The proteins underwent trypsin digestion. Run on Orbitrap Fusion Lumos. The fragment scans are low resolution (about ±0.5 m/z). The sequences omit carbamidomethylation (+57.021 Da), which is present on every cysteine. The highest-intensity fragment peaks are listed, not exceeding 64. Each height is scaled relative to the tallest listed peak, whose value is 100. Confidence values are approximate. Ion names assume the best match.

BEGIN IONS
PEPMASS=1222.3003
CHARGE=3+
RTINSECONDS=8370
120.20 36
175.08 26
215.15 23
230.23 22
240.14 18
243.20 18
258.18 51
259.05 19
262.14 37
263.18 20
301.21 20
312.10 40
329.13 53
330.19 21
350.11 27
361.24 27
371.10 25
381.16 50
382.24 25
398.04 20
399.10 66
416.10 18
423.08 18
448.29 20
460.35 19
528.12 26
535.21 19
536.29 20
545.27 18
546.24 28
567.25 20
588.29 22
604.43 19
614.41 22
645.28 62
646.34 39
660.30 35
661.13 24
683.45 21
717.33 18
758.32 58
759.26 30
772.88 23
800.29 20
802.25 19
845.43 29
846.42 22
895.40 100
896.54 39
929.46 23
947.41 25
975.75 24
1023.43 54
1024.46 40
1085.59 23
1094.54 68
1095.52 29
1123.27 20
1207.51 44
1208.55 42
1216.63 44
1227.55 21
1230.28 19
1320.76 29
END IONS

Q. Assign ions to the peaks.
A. 175.08 (y1), 262.14 (y2), 361.24 (y3), 460.35 (y4), 588.29 (y5), 645.28 (y6), 758.32 (y7), 895.40 (y8), 448.29 (y8++), 1023.43 (y9), 1094.54 (y10), 1207.51 (y11), 1320.76 (y12), 1123.27 (y20++), 1230.28 (y22++), 258.18 (b2), 329.13 (b3), 416.10 (b4), 1085.59 (y19-H2O++), 312.10 (b3-NH3), 398.04 (b4-H2O), 399.10 (b4-NH3), 545.27 (b5-H2O), 546.24 (b5-NH3), 717.33 (b7-H2O), 301.21 (a3), 535.21 (a5), 604.43 (y11++ or y16+++), 845.43 (b16-H2O++ or b8-H2O), 1216.63 (p-H2O+++), 120.20 (immonium F), 759.26 (y7 isotope), 896.54 (y8 isotope), 1024.46 (y9 isotope), 1095.52 (y10 isotope), 1208.55 (y11 isotope)

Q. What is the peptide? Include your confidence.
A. QEASFDGQTLELTGTEFTLLYLLAQHLGQVVSR
Est. probability: 0.99
Other contenders: none found

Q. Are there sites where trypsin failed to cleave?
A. Zero missed sites.

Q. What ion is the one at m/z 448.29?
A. m/z 448.29: y8++, the last 8 residues (HLGQVVSR), charge 2+.